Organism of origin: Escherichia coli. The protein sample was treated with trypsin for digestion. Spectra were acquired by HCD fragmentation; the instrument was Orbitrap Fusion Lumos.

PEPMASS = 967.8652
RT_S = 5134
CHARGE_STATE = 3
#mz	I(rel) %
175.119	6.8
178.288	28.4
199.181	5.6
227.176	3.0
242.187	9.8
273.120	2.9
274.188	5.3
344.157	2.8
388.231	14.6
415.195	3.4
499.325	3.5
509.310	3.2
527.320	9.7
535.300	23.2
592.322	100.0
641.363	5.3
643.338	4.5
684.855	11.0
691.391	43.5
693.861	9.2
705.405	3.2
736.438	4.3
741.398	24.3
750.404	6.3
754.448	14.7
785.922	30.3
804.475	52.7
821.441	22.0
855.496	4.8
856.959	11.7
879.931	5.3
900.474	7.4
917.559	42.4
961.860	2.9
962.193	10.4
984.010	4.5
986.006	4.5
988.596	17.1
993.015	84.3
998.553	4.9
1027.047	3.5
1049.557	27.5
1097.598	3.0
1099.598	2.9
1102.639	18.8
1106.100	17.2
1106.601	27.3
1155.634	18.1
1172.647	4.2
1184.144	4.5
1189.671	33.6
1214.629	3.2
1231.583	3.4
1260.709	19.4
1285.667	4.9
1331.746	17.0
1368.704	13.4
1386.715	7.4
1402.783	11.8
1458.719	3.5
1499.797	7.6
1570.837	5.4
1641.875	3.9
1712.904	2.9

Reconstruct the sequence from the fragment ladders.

Precursor: m/z 967.8652; charge: 3+; neutral mass: 2900.574 Da.

y series from the C-terminal end, starting value H2O + H+ (19.018):
y1 175.119: +156.101 = R
y2 274.188: +99.069 = V
y3 388.231: +114.043 = N
y4 535.300: +147.069 = F
y5 592.322: +57.022 = G
y6 691.391: +99.069 = V
y7 804.475: +113.084 = L/I
y8 917.559: +113.084 = L/I
y9 988.596: +71.037 = A
y10 1102.639: +114.043 = N
y11 1189.671: +87.032 = S
y12 1260.709: +71.038 = A
y13 1331.746: +71.037 = A
y14 1402.783: +71.037 = A
Last y -> MH+ (whole peptide): 1498.80 = a gap, left open

Start at 1.007 (a proton) and follow the b series from the N-terminus:
b2 227.176: +226.169 = perhaps L/I + L/I
b? 527.320: +300.144 = a gap, left open
b? 641.363: +114.043 = perhaps N, or G + G
b? 754.448: +113.085 = L/I
b? 855.496: +101.048 = T
b? 998.553: +143.057 = E(+14.02)
b? 1099.598: +101.045 = T
b? 1214.629: +115.031 = D
b? 1285.667: +71.038 = A
b? 1386.715: +101.048 = T
b? 1499.797: +113.082 = L/I
b? 1570.837: +71.040 = A
b? 1641.875: +71.038 = A
b? 1712.904: +71.029 = A

What the steps support is {226.169}{300.144}{114.043}LTE[Methyl]TDATLAAASNALLVGFNVR; they leave the rest open. Read L as L or I.

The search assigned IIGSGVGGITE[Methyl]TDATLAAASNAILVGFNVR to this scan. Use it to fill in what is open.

Gap 226.169 -> II (226.168)
Gap 300.144 -> GSGV (300.143)
Gap 114.043 -> GG (114.043)
The peptide's calculated mass is 2900.561 Da.

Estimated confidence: 90%
Identified fragments:
ion	m/z
y5	592.322
y7	804.475
y6	691.391
y8	917.559
y11	1189.671
y4	535.300
y12	1260.709
y10	1102.639
y9	988.596
y13	1331.746
b9	754.448
y3	388.231
b15-H2O	1368.704
y14	1402.783
p-NH3+++	962.193
b6	527.320
b16	1499.797
b15	1386.715
y1	175.119
a2	199.181
b17	1570.837
y2	274.188
b8	641.363
b14	1285.667
b11	998.553
b10	855.496
b9-H2O	736.438
y11-NH3	1172.647
b18	1641.875
a6	499.325
b13	1214.629
b6-H2O	509.310
b2	227.176
b12	1099.598
b19	1712.904
int ASN	273.120
p-H2O+++	961.860
int AASN	344.157